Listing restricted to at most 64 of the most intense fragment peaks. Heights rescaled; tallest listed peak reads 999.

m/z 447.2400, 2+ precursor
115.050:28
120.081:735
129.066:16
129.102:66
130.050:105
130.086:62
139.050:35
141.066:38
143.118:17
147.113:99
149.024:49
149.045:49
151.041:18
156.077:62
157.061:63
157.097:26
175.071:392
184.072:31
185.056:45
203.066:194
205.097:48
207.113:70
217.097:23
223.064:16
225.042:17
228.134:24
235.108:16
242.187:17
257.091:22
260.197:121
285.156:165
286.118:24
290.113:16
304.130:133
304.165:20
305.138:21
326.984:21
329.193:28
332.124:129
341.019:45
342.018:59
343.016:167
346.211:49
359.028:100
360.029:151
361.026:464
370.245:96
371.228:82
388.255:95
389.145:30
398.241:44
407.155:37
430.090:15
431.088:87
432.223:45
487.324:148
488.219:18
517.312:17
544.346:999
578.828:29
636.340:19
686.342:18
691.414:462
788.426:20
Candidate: DSFGVQIK, probability 99%
Monoisotopic mass: 892.4654 Da
Share of listed intensity explained: 69%
Source protein: Cingulin (CGN, Q9P2M7)
Fragment matches: 544.346: y5 | 120.081: imm(F) | 691.414: y6 | 175.071: a2 | 203.066: b2 | 285.156: int(GVQ) | 487.324: y4 | 332.124: b3-H2O | 260.197: y2 | 147.113: y1 | 370.245: y3-H2O | 388.255: y3 | 371.228: y3-NH3 | 207.113: int(SF-CO) | 129.102: y1-H2O | 130.086: y1-NH3 | 346.211: y6(2+) | 205.097: int(FG) | 185.056: b2-H2O | 432.223: int(FGVQ) | 398.241: int(GVQI) | 407.155: b4 | 389.145: b4-H2O | 157.097: int(GV) | 228.134: int(VQ) | 217.097: int(SF-H2O) | 304.165: int(FGV) | 488.219: b5-H2O | 242.187: y2-H2O | 235.108: int(SF)

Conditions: The origin of the sample is Homo sapiens. Ions fragmented via HCD.